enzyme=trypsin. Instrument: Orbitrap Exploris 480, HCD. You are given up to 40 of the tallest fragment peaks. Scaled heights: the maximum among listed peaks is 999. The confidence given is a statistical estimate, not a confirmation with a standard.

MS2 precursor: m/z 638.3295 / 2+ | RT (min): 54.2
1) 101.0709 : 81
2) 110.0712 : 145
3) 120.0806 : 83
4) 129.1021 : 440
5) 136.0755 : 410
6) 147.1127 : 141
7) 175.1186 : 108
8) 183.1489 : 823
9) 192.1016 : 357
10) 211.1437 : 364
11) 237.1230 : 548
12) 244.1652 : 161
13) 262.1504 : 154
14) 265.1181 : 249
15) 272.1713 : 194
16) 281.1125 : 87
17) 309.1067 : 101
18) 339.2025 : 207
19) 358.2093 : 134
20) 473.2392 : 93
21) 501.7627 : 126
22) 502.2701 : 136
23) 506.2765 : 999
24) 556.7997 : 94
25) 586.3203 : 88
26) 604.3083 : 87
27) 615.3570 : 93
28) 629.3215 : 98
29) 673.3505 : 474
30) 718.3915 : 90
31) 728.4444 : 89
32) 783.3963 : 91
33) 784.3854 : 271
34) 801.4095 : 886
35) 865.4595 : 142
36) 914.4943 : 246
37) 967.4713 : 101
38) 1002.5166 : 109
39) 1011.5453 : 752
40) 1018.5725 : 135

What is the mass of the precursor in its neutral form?
1274.644 Da. Working: subtract the proton mass 1.00728 from the m/z, then multiply by 2.

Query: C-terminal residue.
Lysine, written K.

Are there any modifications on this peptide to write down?
No, nothing to report.

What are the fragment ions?
y1 +K: 147.11
y2 +P: 244.17
y3 +N: 358.21
y4 +D: 473.24
y5 +L: 586.32
y6 +S: 673.35
y7 +Q: 801.41
y8 +I: 914.49
y9 +P: 1011.55
y9^2: 506.28
y10^2 +T: 556.80
b2 +YT: 265.12
y1-18: 129.10
y7-18: 783.40
y7-17: 784.39
a2: 237.12
p-18^2: 629.32
int PI-28: 183.15
int PI: 211.14
int PIQ: 339.20
Q immonium: 101.07
Y immonium: 136.08

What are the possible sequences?
YTPIQSLDNPK - high

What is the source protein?
Transglutaminase-like superfamily protein (BILFYP9_04528, A0A6N2XF73, Bacteroides intestinalis), residues 638 to 648; it is shared, with other genes numbering 7.

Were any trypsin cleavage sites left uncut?
No missed cleavages.

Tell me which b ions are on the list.
b2.

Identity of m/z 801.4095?
m/z 801.4095 is labelled y7, which refers to the last 7 residues (QSLDNPK), charge 1+.